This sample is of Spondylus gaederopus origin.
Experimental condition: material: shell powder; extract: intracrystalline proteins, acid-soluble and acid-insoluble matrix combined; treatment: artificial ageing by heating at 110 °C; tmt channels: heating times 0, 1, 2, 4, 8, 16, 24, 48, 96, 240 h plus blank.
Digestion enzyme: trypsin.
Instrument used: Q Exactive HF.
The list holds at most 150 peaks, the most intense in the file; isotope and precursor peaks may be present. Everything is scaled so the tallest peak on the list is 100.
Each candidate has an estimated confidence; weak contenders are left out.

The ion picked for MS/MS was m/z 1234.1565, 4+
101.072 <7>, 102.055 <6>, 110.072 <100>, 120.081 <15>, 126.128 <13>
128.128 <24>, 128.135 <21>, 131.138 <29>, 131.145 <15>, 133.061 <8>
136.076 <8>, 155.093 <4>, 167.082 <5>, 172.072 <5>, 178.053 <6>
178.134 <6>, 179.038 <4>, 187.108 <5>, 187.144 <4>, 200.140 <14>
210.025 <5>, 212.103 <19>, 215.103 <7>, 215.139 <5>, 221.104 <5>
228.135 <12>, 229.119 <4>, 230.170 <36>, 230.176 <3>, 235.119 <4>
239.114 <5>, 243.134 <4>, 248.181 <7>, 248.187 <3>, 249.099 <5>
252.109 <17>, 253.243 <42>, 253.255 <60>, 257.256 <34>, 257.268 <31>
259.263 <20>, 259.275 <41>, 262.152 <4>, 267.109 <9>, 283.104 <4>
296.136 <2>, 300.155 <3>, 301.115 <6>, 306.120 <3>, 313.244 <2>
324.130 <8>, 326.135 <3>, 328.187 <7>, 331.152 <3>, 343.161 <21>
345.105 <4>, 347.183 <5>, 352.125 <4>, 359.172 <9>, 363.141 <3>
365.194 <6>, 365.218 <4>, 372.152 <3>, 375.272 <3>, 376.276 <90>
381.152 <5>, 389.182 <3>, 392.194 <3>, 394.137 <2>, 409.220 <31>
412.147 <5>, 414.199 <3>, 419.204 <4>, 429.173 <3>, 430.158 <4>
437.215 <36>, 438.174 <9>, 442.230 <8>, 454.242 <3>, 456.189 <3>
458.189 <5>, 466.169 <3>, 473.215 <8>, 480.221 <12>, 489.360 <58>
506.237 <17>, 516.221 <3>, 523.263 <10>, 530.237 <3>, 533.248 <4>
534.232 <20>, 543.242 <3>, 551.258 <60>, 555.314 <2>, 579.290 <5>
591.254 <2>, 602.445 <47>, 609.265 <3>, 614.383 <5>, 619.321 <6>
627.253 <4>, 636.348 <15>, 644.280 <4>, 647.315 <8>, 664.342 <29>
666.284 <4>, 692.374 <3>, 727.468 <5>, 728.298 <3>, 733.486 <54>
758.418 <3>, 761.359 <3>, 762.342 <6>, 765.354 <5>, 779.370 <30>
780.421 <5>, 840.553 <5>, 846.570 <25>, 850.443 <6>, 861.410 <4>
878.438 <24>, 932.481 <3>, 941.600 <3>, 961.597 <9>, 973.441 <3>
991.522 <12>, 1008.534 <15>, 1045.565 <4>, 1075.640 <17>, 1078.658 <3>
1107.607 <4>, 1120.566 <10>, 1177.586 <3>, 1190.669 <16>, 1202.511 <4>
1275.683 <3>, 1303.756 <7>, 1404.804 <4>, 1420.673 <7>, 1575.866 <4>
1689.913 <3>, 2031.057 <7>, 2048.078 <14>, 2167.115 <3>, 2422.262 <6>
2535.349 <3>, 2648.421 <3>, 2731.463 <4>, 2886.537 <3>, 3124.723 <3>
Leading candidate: LGEHNIDVLEGNEQFINAAK[+229.1629]IITHPNFNGNTLDNDIMLIK[+229.1629]
Confidence: high, 99%
Mods: a TMT 6/10/11-plex tag on K20 and a TMT 6/10/11-plex tag on K40
Bond coverage: 26 of 39
Observed mass: 4932.597 Da
Stretches of unproven order: L1-E3, N12-E13, Q14-K20, T23-H24, P25-F27, G29-N30
Peak assignments: 101.072 is imm Q, 102.055 is imm E, 110.072 is imm H, 120.081 is imm F, 126.128 is tag reporter, 128.128 is tag reporter, 128.135 is tag reporter, 131.138 is tag reporter, 131.145 is tag reporter, 172.072 is internal-GN, 187.108 is internal-DV-28, 187.144 is internal-IT-28, 200.140 is internal-NI-28, 212.103 is internal-PN, 215.103 is internal-DV, 215.139 is internal-IT, 221.104 is internal-TH-18, 228.135 is internal-NI, 229.119 is internal-ID, 230.170 is cleaved tag, 235.119 is internal-HP, 239.114 is internal-TH, 243.134 is internal-LE, 249.099 is internal-EH-18, 252.109 is internal-HN, 267.109 is internal-EH, 283.104 is internal-EGN-18, 300.155 is b3, 301.115 is internal-EGN, 306.120 is internal-GEH-18, 324.130 is internal-GEH, 328.187 is internal-IDV, 343.161 is internal-NID, 345.105 is internal-DND, 359.172 is internal-PNF, 363.141 is internal-EHN-18, 365.194 is internal-HNI, 372.152 is internal-NEQ, 376.276 is y1, 381.152 is internal-EHN, 409.220 is a4, 414.199 is internal-LEGN, 419.204 is b4-18, 429.173 is internal-GNEQ, 430.158 is internal-EGNE, 437.215 is b4, 438.174 is internal-GEHN, 442.230 is internal-NIDV, 458.189 is internal-LDND, 473.215 is internal-PNFN, 480.221 is internal-HNID, 489.360 is y2, 523.263 is a5, 530.237 is internal-PNFNG, 533.248 is b5-18, 534.232 is b5-17, 551.258 is b5, 602.445 is y3, 614.383 is internal-NAAK[+229.1629], 636.348 is a6, 644.280 is internal-PNFNGN, 647.315 is b6-17, 664.342 is b6, 733.486 is y4, 761.359 is b7-18, 762.342 is b7-17, 779.370 is b7, 846.570 is y5, 850.443 is a8, 861.410 is b8-17, 878.438 is b8, 961.597 is y6, 991.522 is b9, 1075.640 is y7, 1120.566 is b10, 1177.586 is b11, 1190.669 is y8, 1303.756 is y9, 1404.804 is y10, 1420.673 is b13, 1575.866 is y12, 1689.913 is y13, 2031.057 is y16-17, 2048.078 is y16, 2167.115 is y17-18, 2422.262 is b20, 2535.349 is b21, 2648.421 is b22, 2731.463 is b23-18, 2886.537 is b24